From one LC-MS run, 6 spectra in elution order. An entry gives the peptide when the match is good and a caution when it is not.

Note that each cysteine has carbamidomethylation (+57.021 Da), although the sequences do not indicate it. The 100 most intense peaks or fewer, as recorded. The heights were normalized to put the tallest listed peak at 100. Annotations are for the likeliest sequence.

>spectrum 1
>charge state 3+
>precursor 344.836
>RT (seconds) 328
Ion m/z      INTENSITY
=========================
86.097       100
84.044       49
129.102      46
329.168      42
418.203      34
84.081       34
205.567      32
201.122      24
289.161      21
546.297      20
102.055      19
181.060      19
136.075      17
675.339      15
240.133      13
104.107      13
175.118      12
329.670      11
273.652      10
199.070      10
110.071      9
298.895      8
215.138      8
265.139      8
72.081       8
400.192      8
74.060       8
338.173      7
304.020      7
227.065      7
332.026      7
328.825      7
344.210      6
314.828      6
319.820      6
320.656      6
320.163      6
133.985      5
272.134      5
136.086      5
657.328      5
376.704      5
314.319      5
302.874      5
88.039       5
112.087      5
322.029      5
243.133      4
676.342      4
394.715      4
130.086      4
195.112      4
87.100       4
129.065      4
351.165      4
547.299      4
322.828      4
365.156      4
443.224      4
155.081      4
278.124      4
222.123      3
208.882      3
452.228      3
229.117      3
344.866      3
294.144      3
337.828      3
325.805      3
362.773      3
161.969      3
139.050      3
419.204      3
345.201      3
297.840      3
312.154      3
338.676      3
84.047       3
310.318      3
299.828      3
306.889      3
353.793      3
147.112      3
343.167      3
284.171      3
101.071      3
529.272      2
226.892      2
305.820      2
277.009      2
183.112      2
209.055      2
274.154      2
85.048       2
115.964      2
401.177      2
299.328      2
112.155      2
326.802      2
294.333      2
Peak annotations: 175.118: y1 +R, 289.161: y2 +N, 418.203: y3 +E, 546.297: y4 +K, 273.652: y4++, 675.339: y5 +E, 338.173: y5++, 394.715: y6++ +I, 452.228: y7++ +D, 272.134: y2-NH3, 400.192: y3-H2O, 401.177: y3-NH3, 529.272: y4-NH3, 265.139: y4-NH3++, 657.328: y5-H2O, 329.168: y5-H2O++, 443.224: y7-H2O++, 227.065: b2-H2O, 102.055: a1, 84.044: E-H2O immonium, 84.081: K-NH3 immonium, 86.097: L/I immonium, 88.039: D immonium, 112.087: R-NH3 immonium, 85.048: E-H2O immonium isotope, 87.100: L/I immonium isotope, 274.154: y4++ isotope, 329.670: y5-H2O++ isotope, 338.676: y5++ isotope, 419.204: y3 isotope, 547.299: y4 isotope, 676.342: y5 isotope
Best candidate: EDIEKENR (99%)

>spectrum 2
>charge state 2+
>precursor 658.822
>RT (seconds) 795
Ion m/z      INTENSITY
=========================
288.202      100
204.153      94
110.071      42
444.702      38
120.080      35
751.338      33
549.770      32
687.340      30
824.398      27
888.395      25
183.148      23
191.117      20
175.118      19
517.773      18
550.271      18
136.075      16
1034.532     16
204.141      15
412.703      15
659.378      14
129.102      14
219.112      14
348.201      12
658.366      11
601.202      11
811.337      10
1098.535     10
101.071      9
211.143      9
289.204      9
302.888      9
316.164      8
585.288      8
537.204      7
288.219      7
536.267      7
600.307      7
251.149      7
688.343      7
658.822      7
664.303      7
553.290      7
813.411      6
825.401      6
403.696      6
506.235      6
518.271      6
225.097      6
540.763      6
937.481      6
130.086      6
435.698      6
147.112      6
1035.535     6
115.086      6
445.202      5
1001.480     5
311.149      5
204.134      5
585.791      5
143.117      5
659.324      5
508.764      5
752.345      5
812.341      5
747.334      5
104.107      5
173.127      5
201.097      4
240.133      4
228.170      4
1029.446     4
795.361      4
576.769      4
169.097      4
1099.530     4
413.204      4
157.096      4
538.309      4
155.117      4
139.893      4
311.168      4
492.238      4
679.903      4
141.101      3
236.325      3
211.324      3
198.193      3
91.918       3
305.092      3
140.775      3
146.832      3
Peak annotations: 175.118: y1 +R, 288.202: y2 +L, 664.303: y5 +M[Oxidation]ND, 751.338: y6 +S, 888.395: y7 +H, 444.702: y7++, 1001.480: y8 +L, 1098.535: y9 +P, 549.770: y9++, 585.288: y10++ +A, 219.112: b2 +FA, 316.164: b3 +P, 1029.446: b9, 600.307: y5-CH4SO, 687.340: y6-CH4SO, 824.398: y7-CH4SO, 412.703: y7-CH4SO++, 435.698: y7-H2O++, 937.481: y8-CH4SO, 492.238: y8-H2O++, 1034.532: y9-CH4SO, 517.773: y9-CH4SO++, 540.763: y9-H2O++, 553.290: y10-CH4SO++, 576.769: y10-NH3++, 191.117: a2, 658.822: prec++, 141.101: int. AP-CO, 169.097: int. AP, 183.148: int. PL-CO, 211.143: int. PL, 225.097: int. HS, 251.149: int. LH, 348.201: int. PLH, 110.071: H immonium, 120.080: F immonium, 289.204: y2 isotope, 413.204: y7-CH4SO++ isotope, 445.202: y7++ isotope, 518.271: y9-CH4SO++ isotope, 550.271: y9++ isotope, 585.791: y10++ isotope, 659.324: prec++ isotope, 688.343: y6-CH4SO isotope, 752.345: y6 isotope, 825.401: y7-CH4SO isotope, 1035.535: y9-CH4SO isotope, 1099.530: y9 isotope
Best candidate: FAPLHSM[Oxidation]NDLR (99%)

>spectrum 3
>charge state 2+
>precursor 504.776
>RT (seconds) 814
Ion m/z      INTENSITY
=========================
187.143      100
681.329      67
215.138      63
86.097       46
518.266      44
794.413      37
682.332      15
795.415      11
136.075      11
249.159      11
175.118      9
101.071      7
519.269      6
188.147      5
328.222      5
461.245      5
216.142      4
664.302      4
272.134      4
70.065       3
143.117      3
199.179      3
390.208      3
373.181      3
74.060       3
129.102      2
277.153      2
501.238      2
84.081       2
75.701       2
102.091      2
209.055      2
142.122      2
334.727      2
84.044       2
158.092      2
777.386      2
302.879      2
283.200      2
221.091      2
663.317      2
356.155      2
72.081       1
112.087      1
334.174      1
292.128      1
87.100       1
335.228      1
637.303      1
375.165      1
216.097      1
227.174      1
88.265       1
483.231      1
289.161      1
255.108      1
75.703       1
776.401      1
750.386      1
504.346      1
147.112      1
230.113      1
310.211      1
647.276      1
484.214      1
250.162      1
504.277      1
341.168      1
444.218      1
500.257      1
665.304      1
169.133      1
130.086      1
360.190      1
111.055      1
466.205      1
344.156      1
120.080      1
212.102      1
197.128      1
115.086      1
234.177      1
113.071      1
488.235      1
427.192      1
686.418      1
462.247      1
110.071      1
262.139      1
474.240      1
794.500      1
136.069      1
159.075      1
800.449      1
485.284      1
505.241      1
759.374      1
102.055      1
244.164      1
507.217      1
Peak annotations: 175.118: y1 +R, 794.413: y6, 215.138: b2 +TL, 158.092: y1-NH3, 776.401: y6-H2O, 777.386: y6-NH3, 197.128: b2-H2O, 74.060: a1, 187.143: a2, 216.097: int. NT, 84.044: E-H2O immonium, 84.081: K-NH3 immonium, 86.097: L/I immonium, 102.055: E immonium, 112.087: R-NH3 immonium, 120.080: F immonium, 87.100: L/I immonium isotope, 188.147: a2 isotope, 216.142: b2 isotope, 795.415: y6 isotope
Best candidate: TLENTKFR (60%)

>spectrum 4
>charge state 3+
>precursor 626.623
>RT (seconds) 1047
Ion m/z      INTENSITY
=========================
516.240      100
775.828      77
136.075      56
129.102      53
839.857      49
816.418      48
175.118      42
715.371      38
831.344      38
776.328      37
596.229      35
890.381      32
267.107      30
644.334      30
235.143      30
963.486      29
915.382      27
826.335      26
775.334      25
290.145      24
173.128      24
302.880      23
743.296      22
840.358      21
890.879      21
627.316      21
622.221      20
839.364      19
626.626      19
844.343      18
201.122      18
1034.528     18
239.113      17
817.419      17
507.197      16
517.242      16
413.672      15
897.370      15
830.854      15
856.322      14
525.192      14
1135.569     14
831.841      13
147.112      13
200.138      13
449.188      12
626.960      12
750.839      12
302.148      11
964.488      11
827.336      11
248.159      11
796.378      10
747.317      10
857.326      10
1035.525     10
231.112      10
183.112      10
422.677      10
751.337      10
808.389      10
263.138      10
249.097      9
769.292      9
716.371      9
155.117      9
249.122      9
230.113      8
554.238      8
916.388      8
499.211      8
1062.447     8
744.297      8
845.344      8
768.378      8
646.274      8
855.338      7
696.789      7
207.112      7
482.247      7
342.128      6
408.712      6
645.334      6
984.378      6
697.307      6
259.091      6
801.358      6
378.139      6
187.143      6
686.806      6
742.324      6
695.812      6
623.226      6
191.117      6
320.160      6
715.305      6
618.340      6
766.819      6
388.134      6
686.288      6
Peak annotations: 175.118: y1 +R, 290.145: y2 +D, 516.240: y4 +PE, 644.334: y5 +K, 715.371: y6 +A, 816.418: y7 +T, 408.712: y7++, 963.486: y8 +F, 482.247: y8++, 1034.528: y9 +A, 1135.569: y10 +T, 267.107: b2 +HE, 525.192: b4 +EE, 596.229: b5 +A, 743.296: b6 +F, 844.343: b7 +T, 422.677: b7++, 915.382: b8 +A, 1062.447: b9 +F, 499.211: y4-NH3, 249.097: b2-H2O, 378.139: b3-H2O, 826.335: b7-H2O, 413.672: b7-H2O++, 897.370: b8-H2O, 449.188: b8-H2O++, 239.113: a2, 715.305: a6, 626.626: prec+++, 200.138: int. AK, 231.112: int. FT-H2O, 249.122: int. FT, 259.091: int. EE, 302.148: int. AFT-H2O, 320.160: int. AFT, 342.128: int. PED, 388.134: int. EEE, 517.242: y4 isotope, 626.960: prec+++ isotope, 645.334: y5 isotope, 716.371: y6 isotope, 744.297: b6 isotope, 817.419: y7 isotope, 827.336: b7-H2O isotope, 845.344: b7 isotope, 916.388: b8 isotope, 964.488: y8 isotope, 1035.525: y9 isotope
Best candidate: HEEEAFTAFTAKPEDR (99%)

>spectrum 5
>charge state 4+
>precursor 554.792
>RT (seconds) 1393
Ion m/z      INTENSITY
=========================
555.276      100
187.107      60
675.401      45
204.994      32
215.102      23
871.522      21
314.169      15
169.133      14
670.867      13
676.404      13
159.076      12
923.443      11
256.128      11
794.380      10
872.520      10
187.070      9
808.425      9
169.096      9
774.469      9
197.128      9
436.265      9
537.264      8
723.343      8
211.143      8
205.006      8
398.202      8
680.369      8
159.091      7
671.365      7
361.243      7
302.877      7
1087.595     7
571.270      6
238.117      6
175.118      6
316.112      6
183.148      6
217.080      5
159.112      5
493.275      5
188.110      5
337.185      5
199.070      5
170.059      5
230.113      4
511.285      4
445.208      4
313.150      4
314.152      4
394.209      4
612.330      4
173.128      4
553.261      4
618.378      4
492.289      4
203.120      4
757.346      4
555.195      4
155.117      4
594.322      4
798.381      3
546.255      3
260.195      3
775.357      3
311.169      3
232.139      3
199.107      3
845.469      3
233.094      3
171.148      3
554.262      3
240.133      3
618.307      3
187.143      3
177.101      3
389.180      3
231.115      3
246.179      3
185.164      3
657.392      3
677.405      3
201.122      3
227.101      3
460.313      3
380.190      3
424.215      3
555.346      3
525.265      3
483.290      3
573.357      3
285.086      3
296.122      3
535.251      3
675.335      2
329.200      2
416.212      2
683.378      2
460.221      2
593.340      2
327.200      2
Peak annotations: 260.195: y2 +IK, 361.243: y3 +T, 460.313: y4 +V, 618.378: y6 +GT, 675.401: y7 +G, 774.469: y8 +V, 871.522: y9 +P, 436.265: y9++, 1087.595: y11 +SE, 215.102: b2 +DV, 314.169: b3 +V, 445.208: b4 +M, 546.255: b5 +T, 775.357: b7 +QT, 657.392: y7-H2O, 329.200: y7-H2O++, 757.346: b7-H2O, 187.107: a2, 238.117: int. PAS-H2O, 256.128: int. PAS, 311.169: int. PVGG, 398.202: int. QTPA, 460.221: int. VMTQ, 511.285: int. PVGGTV, 571.270: int. PASVSE, 188.110: a2 isotope, 676.404: y7 isotope, 677.405: y7 2nd isotope, 872.520: y9 isotope
Best candidate: DVVMTQTPASVSEPVGGTVTIK (99%)
Probable co-eluting peptide: WDQSTFIGR, 2+, precursor 555.27. Ions: 175.118: y1, 232.139: y2, 492.289: y4, 593.340: y5, 680.369: y6, 808.425: y7

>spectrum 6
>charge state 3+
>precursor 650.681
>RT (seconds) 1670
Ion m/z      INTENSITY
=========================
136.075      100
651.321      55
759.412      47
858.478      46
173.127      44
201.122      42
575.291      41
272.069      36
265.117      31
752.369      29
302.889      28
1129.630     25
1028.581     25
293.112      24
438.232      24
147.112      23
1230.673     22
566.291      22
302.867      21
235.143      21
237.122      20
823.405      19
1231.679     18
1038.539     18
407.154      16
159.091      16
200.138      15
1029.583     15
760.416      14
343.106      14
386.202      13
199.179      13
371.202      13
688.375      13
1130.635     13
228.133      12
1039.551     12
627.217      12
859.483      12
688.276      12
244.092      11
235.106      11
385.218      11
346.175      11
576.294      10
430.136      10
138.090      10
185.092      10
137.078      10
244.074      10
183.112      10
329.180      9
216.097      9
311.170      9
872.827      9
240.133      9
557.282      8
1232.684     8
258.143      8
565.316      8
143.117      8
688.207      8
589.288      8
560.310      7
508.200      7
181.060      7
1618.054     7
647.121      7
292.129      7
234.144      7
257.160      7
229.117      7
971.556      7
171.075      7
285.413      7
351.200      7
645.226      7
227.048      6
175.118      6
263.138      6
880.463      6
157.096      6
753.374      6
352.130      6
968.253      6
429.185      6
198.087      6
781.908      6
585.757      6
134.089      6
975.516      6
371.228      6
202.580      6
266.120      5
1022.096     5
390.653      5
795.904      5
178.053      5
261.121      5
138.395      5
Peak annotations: 147.112: y1 +K, 351.200: y3 +GF, 438.232: y4 +S, 575.291: y5 +H, 688.375: y6 +I, 759.412: y7 +A, 858.478: y8 +V, 971.556: y9 +I, 1028.581: y10 +G, 1129.630: y11 +T, 565.316: y11++, 1230.673: y12 +T, 201.122: b2 +VT, 557.282: y5-H2O, 371.202: y7-H2O++, 183.112: b2-H2O, 346.175: b3-H2O, 173.127: a2, 975.516: prec++, 200.138: int. NL-CO, 216.097: int. EN-CO, 228.133: int. NL, 237.122: int. TY-CO, 244.092: int. EN, 265.117: int. TY, 292.129: int. SGF, 293.112: int. YE, 311.170: int. NLT-H2O, 329.180: int. NLT, 371.228: int. TGIV, 407.154: int. YEN, 429.185: int. HSGF, 508.200: int. TYEN, 136.075: Y immonium, 137.078: Y immonium isotope, 266.120: int. TY isotope, 576.294: y5 isotope, 760.416: y7 isotope, 859.483: y8 isotope, 1029.583: y10 isotope, 1130.635: y11 isotope, 1231.679: y12 isotope, 1232.684: y12 2nd isotope
Best candidate: VTYENLTTGIVAIHSGFK (99%)

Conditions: The biological material was derived from Mus musculus. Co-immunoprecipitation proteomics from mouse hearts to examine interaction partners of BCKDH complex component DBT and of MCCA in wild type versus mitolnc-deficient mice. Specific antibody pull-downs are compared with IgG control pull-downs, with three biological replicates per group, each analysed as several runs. Experimental condition: genotype: wild type; treatment: anti-DBT antibody pull-down. The sample was digested using trypsin. Tandem mass spectra were obtained on Q Exactive by means of HCD fragmentation.